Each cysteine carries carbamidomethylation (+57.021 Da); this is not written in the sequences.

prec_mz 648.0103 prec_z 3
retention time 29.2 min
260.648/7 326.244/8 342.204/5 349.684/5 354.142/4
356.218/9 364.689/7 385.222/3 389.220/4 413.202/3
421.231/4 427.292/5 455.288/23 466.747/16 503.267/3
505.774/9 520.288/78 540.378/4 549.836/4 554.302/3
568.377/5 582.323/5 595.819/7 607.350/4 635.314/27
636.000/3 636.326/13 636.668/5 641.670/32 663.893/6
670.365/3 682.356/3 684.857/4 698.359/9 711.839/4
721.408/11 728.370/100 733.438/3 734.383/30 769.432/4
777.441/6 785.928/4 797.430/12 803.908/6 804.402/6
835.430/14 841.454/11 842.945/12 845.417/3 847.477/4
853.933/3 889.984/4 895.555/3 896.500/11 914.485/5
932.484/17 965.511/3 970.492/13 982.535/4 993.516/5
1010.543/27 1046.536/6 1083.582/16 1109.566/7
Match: YGLNLHVVNPTVDPTFR, 0.99
Monoisotopic mass: 1941.0108 Da
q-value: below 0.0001
Protein match: Phosphoglucomutase (pgm, Q1D2S8)
Location: 249-265
Taxon: Myxococcus xanthus
Observed mass: 1941.009 Da
Order taken from the database: G2-H6, P14-R17
Assignments: y4+ (520.288); y6+ (734.383); y5+ (635.314); b9+ (1010.543); y8+ (932.484); y8++ (466.747); y7+ (835.430); b7+ (797.430); b8+ (896.500); b9++ (505.774); b6+ (698.359); b11-H2O++ (595.819); y4++ (260.648); y9+ (1046.536); b9-NH3+ (993.516); b6++ (349.684); y16++ (889.984); a7+ (769.432); a6+ (670.365); int(PTVD) (413.202); b10++ (554.302); y4-NH3+ (503.267); y12-H2O++ (682.356)
Looks chimeric with: LVLEIPGGVAGDR (2+, m/z 648.37): b3+ (326.244); b4+ (455.288); y8+ (728.370); y9+ (841.454); y10+ (970.492); y11+ (1083.582)

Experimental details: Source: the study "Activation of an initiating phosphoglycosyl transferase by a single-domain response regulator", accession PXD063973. Sample: Myxococcus xanthus DK 1622. Digestion of the proteins employed trypsin. Acquisition details: instrument Orbitrap Exploris 480, fragmentation HCD.